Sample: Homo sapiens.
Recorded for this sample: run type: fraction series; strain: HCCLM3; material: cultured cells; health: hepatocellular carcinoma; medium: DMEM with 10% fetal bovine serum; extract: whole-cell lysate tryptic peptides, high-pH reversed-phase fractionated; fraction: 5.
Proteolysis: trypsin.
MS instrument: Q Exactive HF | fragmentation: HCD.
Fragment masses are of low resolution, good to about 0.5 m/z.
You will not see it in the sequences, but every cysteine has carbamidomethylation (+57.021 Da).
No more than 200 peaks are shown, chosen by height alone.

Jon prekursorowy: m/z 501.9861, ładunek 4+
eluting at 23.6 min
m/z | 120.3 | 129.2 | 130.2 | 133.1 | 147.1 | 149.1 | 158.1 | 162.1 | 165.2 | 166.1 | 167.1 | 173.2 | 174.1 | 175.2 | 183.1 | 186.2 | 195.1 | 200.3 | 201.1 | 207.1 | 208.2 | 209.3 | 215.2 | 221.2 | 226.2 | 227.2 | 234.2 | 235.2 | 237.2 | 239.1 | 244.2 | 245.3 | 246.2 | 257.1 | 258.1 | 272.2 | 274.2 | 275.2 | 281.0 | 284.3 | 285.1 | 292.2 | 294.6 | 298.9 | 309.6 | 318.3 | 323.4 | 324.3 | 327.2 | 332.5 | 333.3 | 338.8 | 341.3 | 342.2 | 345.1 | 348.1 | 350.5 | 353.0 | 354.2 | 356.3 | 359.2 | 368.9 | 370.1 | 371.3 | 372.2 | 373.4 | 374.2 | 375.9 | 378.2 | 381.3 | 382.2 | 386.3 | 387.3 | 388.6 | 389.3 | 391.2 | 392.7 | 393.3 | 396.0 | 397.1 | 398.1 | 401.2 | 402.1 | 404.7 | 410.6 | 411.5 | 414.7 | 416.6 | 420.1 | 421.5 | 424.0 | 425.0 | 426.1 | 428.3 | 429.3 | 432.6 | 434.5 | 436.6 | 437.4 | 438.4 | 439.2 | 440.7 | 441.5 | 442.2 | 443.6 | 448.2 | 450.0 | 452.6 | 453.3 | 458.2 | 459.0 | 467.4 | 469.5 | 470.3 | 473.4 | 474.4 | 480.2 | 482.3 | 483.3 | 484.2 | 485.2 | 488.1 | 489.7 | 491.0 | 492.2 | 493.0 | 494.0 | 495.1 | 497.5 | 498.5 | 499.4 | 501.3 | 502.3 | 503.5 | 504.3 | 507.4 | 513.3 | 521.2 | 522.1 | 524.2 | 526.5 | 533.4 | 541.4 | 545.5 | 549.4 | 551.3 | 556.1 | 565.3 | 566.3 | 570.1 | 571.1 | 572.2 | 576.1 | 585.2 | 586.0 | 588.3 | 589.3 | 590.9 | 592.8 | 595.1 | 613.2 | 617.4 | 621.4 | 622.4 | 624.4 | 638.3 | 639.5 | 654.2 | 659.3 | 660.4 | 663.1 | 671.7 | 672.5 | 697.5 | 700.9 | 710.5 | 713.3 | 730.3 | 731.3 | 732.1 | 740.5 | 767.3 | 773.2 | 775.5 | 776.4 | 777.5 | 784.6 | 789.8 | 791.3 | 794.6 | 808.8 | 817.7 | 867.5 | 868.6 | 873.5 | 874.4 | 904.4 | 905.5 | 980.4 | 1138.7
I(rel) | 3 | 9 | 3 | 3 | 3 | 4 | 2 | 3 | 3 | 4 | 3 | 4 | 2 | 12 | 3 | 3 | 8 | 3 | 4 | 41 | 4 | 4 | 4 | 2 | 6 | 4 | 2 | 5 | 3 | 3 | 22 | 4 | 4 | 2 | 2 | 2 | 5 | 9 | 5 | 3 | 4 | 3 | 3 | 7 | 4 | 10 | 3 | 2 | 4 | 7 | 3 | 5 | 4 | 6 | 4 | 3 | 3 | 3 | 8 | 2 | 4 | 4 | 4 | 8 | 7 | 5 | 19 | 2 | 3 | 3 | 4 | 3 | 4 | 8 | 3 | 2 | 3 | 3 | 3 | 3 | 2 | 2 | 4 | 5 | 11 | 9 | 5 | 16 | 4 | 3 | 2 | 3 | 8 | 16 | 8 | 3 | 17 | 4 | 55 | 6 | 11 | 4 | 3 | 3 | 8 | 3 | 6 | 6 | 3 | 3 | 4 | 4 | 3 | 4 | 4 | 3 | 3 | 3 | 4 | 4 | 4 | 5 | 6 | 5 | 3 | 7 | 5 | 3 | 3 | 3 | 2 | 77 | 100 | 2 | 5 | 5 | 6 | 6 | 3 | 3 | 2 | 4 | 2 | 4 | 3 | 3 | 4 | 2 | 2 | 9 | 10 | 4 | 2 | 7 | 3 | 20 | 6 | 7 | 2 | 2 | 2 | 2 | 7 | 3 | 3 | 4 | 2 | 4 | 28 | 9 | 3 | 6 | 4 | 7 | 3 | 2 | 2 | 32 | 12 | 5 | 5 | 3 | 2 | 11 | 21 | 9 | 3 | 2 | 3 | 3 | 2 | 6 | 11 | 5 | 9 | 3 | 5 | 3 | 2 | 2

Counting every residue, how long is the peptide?
18 residues in total.

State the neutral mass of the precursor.
A neutral mass of 2003.915 Da follows from (m/z − 1.00728) × 4.

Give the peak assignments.
| m/z | ion |
|---|---|
| 207.1 | a2 |
| 730.3 | y7 |
| 659.3 | y6 |
| 588.3 | y5 |
| 434.5 | y8²⁺ |
| 428.3 | y4 |
| 175.2 | y1 |
| 731.3 | y7 M+1 |
| 867.5 | y8 |
| 660.4 | y6 M+1 |
| 371.3 | y3 |
| 621.4 | y11²⁺ |
| 513.3 | b9²⁺ |
| 589.3 | y5 M+1 |
| 235.2 | b2 |
| 274.2 | y2 |
| 504.3 | b9-H2O²⁺ |
| 868.6 | y8 M+1 |
| 491.0 | y9²⁺ |
| 740.5 | y13²⁺ |

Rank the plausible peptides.
SFHGPHTTCLHAACGPVR (near certain)

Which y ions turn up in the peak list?
y1, y2, y3, y4, y5, y6, y7, y8, y9, y11 and y13.